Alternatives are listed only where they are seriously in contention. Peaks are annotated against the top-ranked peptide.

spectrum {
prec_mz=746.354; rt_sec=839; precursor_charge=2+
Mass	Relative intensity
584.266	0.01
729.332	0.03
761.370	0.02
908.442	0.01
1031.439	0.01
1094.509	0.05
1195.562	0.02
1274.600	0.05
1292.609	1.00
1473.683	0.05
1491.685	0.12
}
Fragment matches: 761.370: y7, 908.442: y8 +F, 1094.509: y10 +GE, 1195.562: y11 +T, 1292.609: y12 +P, 584.266: b6, 1274.600: y12-18
Likeliest peptide: AQPTGEFEEASTPK
ID confidence: 90%
PTMs: none
Intensity explained: 85%
Backbone bonds with an ion: 5 of 13
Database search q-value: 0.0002
Precursor neutral mass: 1490.693 Da
Termini: one end was not made by the enzyme
Order not fixed by the main ion series: A1-Q2, G5-E6, E8-K14

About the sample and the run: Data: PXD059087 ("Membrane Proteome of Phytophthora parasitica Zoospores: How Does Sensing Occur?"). Source organism: Phytophthora nicotianae. Protease for the digest: trypsin. The peptides were measured on timsTOF Pro.